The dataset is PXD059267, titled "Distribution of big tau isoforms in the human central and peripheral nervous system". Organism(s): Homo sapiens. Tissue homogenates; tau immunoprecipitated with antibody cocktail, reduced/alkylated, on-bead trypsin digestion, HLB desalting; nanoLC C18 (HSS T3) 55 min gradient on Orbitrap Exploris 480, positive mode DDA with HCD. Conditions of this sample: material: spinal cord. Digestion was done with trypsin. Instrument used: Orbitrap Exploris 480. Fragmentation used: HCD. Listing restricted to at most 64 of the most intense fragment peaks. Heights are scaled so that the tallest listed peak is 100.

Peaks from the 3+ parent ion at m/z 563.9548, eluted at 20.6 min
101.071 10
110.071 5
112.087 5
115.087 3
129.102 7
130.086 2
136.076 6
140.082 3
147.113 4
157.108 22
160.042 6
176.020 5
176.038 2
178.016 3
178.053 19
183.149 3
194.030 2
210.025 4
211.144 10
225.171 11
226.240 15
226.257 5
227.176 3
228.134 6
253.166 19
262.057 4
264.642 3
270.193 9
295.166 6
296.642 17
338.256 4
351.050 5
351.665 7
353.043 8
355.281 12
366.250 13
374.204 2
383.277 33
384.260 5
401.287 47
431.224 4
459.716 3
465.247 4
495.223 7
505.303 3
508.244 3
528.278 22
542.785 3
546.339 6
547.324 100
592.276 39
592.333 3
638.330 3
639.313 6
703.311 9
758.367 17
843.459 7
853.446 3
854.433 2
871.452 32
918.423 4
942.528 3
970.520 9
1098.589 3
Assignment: KLEESGGGLVQPGGSM(ox)K
Posterior probability: 75%
Runners-up: KLEESGGGLVQP(ox)GGSMK, 15%
Localization is not certain.
Measured neutral mass: 1688.843 Da
Marked peaks (first sequence): 101.071 = immonium Q, 129.102 = y1-H2O, 130.086 = y1-NH3, 147.113 = y1, 228.134 = int GGL, 264.642 = y6-CH4SO++, 296.642 = y6++, 351.665 = y7-H2O++, 374.204 = y4-CH4SO, 431.224 = y5-CH4SO, 495.223 = y5, 528.278 = y6-CH4SO, 592.276 = y6, 703.311 = y7-NH3, 758.367 = b8, 843.459 = a9, 853.446 = b9-H2O, 854.433 = b9-NH3, 871.452 = b9, 942.528 = a10, 970.520 = b10, 1098.589 = b11